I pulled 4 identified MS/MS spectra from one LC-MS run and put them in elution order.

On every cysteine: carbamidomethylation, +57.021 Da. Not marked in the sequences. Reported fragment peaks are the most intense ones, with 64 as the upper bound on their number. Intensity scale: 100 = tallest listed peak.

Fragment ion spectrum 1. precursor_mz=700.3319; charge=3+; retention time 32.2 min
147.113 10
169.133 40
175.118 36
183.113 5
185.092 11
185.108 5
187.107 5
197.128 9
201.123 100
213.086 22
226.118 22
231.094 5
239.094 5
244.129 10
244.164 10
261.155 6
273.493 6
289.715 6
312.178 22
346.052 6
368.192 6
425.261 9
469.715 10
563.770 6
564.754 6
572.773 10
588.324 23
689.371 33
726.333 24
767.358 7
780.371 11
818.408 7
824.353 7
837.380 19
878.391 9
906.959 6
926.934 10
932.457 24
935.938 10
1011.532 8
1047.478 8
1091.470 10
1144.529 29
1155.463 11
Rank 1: DLPVDKDGNPDNETYLHR as its M+1 isotope - 90%
Backbone bonds with an ion: 9 of 17
Assignments: 169.133 (int PV-CO), 175.118 (y(1)), 185.092 (int PD-CO), 197.128 (int PV), 201.123 (a(2)), 213.086 (int PD), 244.129 (int DK), 312.178 (y(2)), 425.261 (y(3)), 563.770 (y(9)-H2O++), 572.773 (y(9)++), 588.324 (y(4)), 689.371 (y(5)), 818.408 (y(6)), 837.380 (b(15)++), 878.391 (y(15)-NH3++), 926.934 (y(16)-NH3++), 932.457 (y(7)), 1047.478 (y(8)), 1144.529 (y(9))

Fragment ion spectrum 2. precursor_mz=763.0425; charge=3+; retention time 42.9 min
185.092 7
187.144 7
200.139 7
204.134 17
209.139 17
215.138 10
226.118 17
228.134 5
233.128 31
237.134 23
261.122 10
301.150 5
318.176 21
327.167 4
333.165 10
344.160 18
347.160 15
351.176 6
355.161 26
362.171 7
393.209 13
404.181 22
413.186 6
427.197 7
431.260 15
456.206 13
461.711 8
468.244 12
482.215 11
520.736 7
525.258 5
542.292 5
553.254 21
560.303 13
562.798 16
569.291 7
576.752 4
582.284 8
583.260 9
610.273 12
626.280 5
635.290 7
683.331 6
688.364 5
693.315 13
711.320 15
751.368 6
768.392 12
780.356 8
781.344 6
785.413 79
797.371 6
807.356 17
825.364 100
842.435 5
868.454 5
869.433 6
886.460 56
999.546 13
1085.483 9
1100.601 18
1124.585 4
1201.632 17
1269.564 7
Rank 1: HVNMAGTNPYTTITPQEINGK as its M+1 isotope - 90%
Backbone bonds with an ion: 18 of 20
Assignments: 187.144 (int TI-CO), 200.139 (int IN-CO), 204.134 (y(2)), 209.139 (a(2)), 215.138 (int TI), 226.118 (int PQ), 228.134 (int IN), 233.128 (int PY-CO), 237.134 (b(2)), 261.122 (int PY), 301.150 (y(3)-NH3), 318.176 (y(3)), 327.167 (int TPQ), 333.165 (b(3)-H2O), 344.160 (int PYT-H2O), 347.160 (b(7)-H2O++), 351.176 (b(3)), 355.161 (int PQE), 362.171 (int PYT), 393.209 (y(7)++), 404.181 (b(8)-H2O++), 413.186 (b(8)++), 431.260 (y(4)), 456.206 (int TPQE), 461.711 (b(9)++), 468.244 (int PQEI), 482.215 (b(4)), 525.258 (a(5)), 542.292 (y(5)-H2O), 553.254 (b(5)), 560.303 (y(5)), 582.284 (a(6)), 610.273 (b(6)), 635.290 (b(12)-H2O++), 683.331 (a(7)), 688.364 (y(6)), 693.315 (b(7)-H2O), 711.320 (b(7)), 768.392 (y(7)-NH3), 785.413 (y(7)), 797.371 (a(8)), 807.356 (b(8)-H2O), 825.364 (b(8)), 868.454 (y(8)-H2O), 869.433 (y(8)-NH3), 886.460 (y(8)), 999.546 (y(9)), 1085.483 (b(10)), 1100.601 (y(10)), 1201.632 (y(11)), 1269.564 (b(12)-H2O)

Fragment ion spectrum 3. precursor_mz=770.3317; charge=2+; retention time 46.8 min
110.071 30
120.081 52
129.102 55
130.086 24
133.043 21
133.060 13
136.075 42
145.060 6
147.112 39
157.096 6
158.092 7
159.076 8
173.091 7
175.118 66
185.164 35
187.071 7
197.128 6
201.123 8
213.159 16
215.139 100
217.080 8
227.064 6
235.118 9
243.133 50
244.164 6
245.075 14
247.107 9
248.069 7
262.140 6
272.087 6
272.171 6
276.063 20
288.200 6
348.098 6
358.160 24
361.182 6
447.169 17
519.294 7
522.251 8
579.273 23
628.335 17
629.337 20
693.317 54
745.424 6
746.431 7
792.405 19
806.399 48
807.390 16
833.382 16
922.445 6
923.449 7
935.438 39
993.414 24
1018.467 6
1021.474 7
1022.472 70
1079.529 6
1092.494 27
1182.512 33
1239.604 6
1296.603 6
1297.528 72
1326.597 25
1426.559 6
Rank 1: LEDCSEINCMIR - 99%
Backbone bonds with an ion: 10 of 11
Assignments: 133.043 (imm(C(cam))), 158.092 (y(1)-NH3), 175.118 (y(1)), 215.139 (a(2)), 217.080 (int SE), 227.064 (int ED-H2O), 243.133 (b(2)), 245.075 (int ED), 248.069 (int CS), 276.063 (int DC), 288.200 (y(2)), 358.160 (b(3)), 579.273 (y(4)), 693.317 (y(5)), 806.399 (y(6)), 935.438 (y(7)), 1022.472 (y(8)), 1182.512 (y(9)), 1297.528 (y(10)), 1426.559 (y(11))

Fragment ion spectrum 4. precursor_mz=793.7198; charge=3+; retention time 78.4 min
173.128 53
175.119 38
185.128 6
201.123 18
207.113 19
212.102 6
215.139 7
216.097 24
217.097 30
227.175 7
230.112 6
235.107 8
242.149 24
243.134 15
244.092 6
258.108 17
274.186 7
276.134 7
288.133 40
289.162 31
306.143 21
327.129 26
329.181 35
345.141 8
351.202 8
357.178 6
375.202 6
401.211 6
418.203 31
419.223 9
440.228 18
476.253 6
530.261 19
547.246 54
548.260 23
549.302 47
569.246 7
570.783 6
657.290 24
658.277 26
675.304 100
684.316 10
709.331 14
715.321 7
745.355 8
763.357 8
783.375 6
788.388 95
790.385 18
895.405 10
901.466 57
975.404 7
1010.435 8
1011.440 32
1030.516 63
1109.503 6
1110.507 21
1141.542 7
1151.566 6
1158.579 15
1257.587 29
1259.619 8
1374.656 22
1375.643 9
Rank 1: FSALESQLQDTQELLQEENR as its M+1 isotope - 90%
Backbone bonds with an ion: 15 of 19
Assignments: 175.119 (y(1)), 185.128 (int AL), 207.113 (a(2)), 212.102 (int TQ-H2O), 215.139 (int LE-CO), 216.097 (int SQ), 217.097 (b(2)-H2O), 227.175 (int LL), 230.112 (int TQ), 235.107 (b(2)), 242.149 (int QL), 243.134 (int LE), 244.092 (int QD), 258.108 (int QE), 288.133 (b(3)-H2O), 289.162 (y(2)), 306.143 (b(3)), 327.129 (int ESQ-H2O), 329.181 (int SQL), 345.141 (int ESQ), 357.178 (int LQD), 418.203 (y(3)), 419.223 (b(4)), 530.261 (b(5)-H2O), 547.246 (y(4)), 570.783 (y(9)-H2O++), 657.290 (y(5)-H2O), 658.277 (y(5)-NH3), 675.304 (y(5)), 745.355 (b(7)-H2O), 763.357 (b(7)), 788.388 (y(6)), 901.466 (y(7)), 1030.516 (y(8)), 1141.542 (y(9)-NH3), 1158.579 (y(9)), 1259.619 (y(10)), 1374.656 (y(11))

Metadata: Source organism: Homo sapiens. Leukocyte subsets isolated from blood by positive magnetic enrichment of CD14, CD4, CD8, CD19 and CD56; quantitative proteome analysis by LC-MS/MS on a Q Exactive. Sample details: clinical group: rheumatoid arthritis; material: CD56+ NK cells; treatment: tocilizumab; time: 4 months; method: LC-MS/MS Q Exactive. Fragmentation type: HCD.